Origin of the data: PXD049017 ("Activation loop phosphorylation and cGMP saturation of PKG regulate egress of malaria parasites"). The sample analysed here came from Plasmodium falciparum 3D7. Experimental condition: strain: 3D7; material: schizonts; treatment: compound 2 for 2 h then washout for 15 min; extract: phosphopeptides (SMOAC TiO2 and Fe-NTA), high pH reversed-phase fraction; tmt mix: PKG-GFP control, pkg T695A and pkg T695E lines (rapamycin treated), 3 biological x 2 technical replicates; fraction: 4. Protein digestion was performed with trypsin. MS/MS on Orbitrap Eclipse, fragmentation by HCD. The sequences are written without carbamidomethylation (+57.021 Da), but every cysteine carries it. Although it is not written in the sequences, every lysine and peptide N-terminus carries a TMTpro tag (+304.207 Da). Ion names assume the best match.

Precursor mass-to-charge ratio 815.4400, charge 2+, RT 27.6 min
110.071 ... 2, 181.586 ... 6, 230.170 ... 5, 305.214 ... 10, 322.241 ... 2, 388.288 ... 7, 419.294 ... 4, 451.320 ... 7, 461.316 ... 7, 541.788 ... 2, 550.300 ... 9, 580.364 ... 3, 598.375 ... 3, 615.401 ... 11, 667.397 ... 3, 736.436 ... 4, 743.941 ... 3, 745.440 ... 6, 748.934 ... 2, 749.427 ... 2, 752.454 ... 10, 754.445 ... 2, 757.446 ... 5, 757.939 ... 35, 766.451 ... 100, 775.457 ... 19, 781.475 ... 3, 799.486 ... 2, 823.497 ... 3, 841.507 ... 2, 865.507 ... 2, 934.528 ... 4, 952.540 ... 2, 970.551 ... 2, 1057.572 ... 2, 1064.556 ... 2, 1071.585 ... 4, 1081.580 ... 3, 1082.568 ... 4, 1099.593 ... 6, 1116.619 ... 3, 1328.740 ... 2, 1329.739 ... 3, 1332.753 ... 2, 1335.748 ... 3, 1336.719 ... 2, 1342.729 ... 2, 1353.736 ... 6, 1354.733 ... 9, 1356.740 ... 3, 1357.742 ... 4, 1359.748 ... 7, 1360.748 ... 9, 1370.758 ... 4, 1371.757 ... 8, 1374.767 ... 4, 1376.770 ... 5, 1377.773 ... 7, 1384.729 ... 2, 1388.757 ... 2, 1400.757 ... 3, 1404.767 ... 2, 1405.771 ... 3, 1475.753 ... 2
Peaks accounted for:
451.320	y1 +K
580.364	y2 +E
865.507	y4 +RE
461.316	b1 +R
598.375	b2 +H
934.528	y5-H3PO4
1071.585	y6-H3PO4
667.397	b3-H3PO4
823.497	b4-H3PO4
952.540	b5-H3PO4
1081.580	b6-H3PO4
766.451	parent-H3PO4^2
110.071	Imm-H
305.214	tag ion
Peptide call: RHS[+79.9663]REEK
Confidence in the match: 0.99
Not ruled out: none
Modified residues: phosphorylation on S3
Calculated monoisotopic mass: 1628.8645 Da
Error: +0.6 ppm
Intensity explained: 38%
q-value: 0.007
Protein: RNA-binding protein, putative (PF3D7_1004400, Q8IJZ3)
Residues: 216-222
Species: Plasmodium falciparum
Observed mass: 1628.865 Da
Order taken from the database: R4-E5